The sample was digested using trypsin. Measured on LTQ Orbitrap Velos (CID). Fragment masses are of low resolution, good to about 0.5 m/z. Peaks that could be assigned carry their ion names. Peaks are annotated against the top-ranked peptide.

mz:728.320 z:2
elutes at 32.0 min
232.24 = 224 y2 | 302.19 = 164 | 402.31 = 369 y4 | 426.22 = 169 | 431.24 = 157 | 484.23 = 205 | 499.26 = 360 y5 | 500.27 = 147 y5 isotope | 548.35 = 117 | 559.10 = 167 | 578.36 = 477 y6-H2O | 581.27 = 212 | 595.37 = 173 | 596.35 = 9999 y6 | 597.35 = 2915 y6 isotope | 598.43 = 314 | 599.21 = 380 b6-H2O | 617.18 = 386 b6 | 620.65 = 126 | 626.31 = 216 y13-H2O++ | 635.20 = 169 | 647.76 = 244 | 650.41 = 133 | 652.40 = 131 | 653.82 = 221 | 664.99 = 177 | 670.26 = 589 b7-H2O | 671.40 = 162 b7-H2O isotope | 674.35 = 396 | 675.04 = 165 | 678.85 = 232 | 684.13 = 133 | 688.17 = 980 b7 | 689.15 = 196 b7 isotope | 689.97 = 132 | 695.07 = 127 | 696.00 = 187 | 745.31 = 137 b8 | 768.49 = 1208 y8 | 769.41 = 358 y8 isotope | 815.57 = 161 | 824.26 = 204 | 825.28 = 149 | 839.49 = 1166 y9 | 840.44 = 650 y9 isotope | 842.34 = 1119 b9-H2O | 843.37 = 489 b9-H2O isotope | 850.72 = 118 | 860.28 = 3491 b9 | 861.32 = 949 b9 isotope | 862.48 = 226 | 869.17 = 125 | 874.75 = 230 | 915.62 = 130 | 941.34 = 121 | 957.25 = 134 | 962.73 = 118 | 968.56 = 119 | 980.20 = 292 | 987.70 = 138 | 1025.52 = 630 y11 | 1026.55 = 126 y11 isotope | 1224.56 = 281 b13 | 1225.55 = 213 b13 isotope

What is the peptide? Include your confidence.
* GEDEGEAGDPPGLGR, secure

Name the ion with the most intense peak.
The peak at m/z 596.35 is y6: the last 6 residues (PPGLGR), charge 1+.

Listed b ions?
b6, b7, b8, b9 and b13.